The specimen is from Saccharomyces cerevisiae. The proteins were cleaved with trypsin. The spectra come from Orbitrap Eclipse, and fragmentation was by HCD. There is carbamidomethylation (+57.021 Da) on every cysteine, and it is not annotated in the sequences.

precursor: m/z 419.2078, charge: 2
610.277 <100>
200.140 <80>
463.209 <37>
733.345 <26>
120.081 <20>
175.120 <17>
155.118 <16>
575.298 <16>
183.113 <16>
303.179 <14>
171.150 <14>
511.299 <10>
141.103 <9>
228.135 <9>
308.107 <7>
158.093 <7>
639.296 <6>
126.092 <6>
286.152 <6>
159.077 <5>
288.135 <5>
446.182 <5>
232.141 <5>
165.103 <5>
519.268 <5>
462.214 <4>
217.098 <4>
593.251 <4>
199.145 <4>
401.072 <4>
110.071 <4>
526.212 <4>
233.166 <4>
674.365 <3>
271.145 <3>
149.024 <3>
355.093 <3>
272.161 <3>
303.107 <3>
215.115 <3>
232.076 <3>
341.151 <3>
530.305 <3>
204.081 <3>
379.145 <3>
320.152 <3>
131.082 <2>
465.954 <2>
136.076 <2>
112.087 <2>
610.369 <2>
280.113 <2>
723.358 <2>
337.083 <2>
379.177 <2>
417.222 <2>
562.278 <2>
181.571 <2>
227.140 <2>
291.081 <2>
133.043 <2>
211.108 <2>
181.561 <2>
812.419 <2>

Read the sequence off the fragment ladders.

In neutral form, the 2+ precursor at m/z 419.2078 has a mass of 836.401 Da.

Stepping through the y ions from the C-terminus, beginning from water plus a proton (19.018):
y1 175.120: +156.102 = R
y2 232.141: +57.021 = G
y3 303.179: +71.038 = A
y4 463.209: +160.030 = C(+57.02)
y5 610.277: +147.068 = F
y6 723.358: +113.081 = L/I
The last y ion falls 114.05 short of MH+, which corresponds to N

The peptide that matches is NIFCAGR, with a calculated mass of 836.396 Da. The mass differences alone cannot distinguish L from I.

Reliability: secure
Peaks accounted for:
610.277  y5
200.140  a2
463.209  y4
120.081  imm F
175.120  y1
303.179  y3
228.135  b2
308.107  internal FC
158.093  y1-NH3
286.152  y3-NH3
446.182  y4-NH3
232.141  y2
593.251  y5-NH3
215.115  y2-NH3
232.076  internal CA
204.081  internal CA-CO
379.145  internal FCA
112.087  imm R-NH3
280.113  internal FC-CO
723.358  y6
133.043  imm C(cam)
211.108  b2-NH3